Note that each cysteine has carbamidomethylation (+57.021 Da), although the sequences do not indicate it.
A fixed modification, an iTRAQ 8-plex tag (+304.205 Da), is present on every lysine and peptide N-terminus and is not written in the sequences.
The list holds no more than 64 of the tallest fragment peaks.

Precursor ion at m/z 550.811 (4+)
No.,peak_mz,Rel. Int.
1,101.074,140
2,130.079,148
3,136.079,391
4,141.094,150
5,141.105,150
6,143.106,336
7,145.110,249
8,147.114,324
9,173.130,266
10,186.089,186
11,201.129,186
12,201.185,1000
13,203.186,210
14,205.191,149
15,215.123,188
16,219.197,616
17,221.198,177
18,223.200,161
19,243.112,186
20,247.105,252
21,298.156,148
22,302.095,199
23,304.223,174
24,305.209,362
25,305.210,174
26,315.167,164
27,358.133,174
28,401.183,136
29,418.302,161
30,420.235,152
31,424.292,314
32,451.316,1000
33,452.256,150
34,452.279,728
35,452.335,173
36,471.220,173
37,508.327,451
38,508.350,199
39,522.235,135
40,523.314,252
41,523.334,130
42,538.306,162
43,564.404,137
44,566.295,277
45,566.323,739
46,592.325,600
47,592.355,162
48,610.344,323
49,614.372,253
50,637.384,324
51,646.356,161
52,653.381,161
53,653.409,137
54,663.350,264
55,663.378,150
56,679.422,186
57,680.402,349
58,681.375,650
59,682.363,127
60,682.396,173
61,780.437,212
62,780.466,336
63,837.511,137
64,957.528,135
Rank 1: FASAVLDGGQISIEGK
P(correct): 99%
Alternatives: none in contention
Explained intensity: 27%
Bonds covered: 8 of 15
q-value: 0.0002
Protein match: D-3-phosphoglycerate dehydrogenase (Ahy_B04g068939, A0A444ZB77)
Taxon: Arachis hypogaea
Residues the ladder does not order: L6-I11, S12-I13, E14-G15
Assigned peaks: 305.210 (tag ion), 358.133 (internal DGGQ), 420.235 (y14++++), 424.292 (a1), 451.316 (y1), 452.279 (b1), 523.314 (b2), 610.344 (b3), 637.384 (y3), 663.378 (b4-H2O), 681.375 (b4), 780.466 (b5), 837.511 (y5)

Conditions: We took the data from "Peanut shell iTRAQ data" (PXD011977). The sample derives from Arachis hypogaea. Sample conditions: run type: fraction series; material: shell; extract: high-pH reversed-phase peptide fraction; itraq channels: mixed treatment conditions. Proteins were subjected to digestion with trypsin. These spectra were measured on TripleTOF 5600.